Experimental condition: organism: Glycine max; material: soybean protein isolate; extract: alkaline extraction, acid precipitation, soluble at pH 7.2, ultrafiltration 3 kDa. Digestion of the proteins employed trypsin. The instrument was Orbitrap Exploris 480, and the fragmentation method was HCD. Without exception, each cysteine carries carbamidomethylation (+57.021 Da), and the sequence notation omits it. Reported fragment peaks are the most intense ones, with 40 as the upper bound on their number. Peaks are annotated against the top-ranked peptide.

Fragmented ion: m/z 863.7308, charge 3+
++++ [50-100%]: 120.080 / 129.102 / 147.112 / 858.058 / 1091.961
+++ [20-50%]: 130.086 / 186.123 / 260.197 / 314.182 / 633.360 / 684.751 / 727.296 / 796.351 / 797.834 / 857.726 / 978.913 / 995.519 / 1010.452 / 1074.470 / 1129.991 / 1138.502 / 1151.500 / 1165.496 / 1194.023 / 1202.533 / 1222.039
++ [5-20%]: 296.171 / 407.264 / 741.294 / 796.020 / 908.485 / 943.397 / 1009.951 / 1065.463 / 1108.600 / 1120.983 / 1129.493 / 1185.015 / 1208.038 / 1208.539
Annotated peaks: {"immonium F": 120.080, "y1-H2O": 129.102, "y1-NH3": 130.086, "y1": 147.112, "b2": 186.123, "y2": 260.197, "b3-H2O": 296.171, "b3": 314.182, "y3": 407.264, "y5": 633.360, "b12²⁺": 684.751, "b13²⁺": 741.294, "b14²⁺": 797.834, "p-H2O³⁺": 857.726, "p-NH3³⁺": 858.058, "y8": 908.485, "b18²⁺": 978.913, "y9": 995.519, "y18²⁺": 1009.951, "y18²⁺+i": 1010.452, "y19-H2O²⁺": 1065.463, "y19²⁺": 1074.470, "b20²⁺": 1091.961, "y10": 1108.600, "y20-H2O²⁺": 1129.493, "y20-NH3²⁺": 1129.991, "y20²⁺": 1138.502, "b21²⁺": 1165.496, "y21-NH3²⁺": 1194.023, "y21²⁺": 1202.533, "b22²⁺": 1222.039}
Top hit: GKQQEEENEGSNILSGFAPEFLK + a calcium ion in place of two protons (+37.947 Da) (site open) - probable
Species: Glycine max